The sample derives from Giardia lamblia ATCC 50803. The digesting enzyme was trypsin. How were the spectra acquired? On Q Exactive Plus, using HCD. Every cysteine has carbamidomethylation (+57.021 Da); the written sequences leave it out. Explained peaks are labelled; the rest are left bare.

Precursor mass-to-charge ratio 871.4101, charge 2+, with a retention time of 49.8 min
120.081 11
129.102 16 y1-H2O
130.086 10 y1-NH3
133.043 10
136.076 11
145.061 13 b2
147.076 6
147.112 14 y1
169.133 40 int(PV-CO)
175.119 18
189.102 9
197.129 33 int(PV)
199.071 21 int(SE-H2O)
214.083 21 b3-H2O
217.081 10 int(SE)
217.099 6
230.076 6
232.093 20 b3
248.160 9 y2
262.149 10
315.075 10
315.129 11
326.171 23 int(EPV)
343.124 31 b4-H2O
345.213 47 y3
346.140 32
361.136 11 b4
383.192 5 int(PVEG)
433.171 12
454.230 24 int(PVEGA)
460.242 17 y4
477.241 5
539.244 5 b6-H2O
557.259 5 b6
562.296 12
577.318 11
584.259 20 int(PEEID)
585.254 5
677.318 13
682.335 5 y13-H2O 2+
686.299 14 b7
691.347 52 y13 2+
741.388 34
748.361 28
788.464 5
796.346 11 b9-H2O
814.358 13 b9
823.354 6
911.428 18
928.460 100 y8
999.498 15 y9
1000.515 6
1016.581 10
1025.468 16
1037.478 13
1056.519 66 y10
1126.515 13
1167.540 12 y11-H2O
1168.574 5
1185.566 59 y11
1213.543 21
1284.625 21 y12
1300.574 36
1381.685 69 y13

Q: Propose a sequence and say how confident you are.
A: SGSEPVEGAPEEIDPTK [0.99]